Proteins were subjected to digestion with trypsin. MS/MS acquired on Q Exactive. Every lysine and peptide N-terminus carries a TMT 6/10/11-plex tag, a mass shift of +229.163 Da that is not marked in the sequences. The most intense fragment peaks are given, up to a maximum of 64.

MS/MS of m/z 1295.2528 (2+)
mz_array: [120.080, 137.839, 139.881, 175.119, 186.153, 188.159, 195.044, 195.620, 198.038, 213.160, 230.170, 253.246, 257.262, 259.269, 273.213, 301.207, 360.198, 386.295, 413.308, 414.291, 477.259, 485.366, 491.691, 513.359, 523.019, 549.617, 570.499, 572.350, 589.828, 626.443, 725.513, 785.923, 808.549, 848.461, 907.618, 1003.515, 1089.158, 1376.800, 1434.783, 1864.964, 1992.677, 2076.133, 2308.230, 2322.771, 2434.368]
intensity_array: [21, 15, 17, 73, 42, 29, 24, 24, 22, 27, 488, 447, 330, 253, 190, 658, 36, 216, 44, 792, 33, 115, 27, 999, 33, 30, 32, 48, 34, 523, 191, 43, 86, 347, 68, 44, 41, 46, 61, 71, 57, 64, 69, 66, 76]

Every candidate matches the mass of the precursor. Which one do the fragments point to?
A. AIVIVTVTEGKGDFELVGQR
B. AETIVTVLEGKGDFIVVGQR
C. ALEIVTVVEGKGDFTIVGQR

A = AIVIVTVTEGKGDFELVGQR. Matched b and y fragment ions: 10 for A, 3 for B and 5 for C.

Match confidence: 99%
Peak identities:
ion	m/z
F immonium	120.080
y1	175.119
int(IV)	213.160
intact tag	230.170
a1	273.213
b1	301.207
y3	360.198
a2	386.295
b2	414.291
a3	485.366
b3	513.359
y5	572.350
b4	626.443
b5	725.513
b6-H2O	808.549
y7	848.461
b7-H2O	907.618
y11	1434.783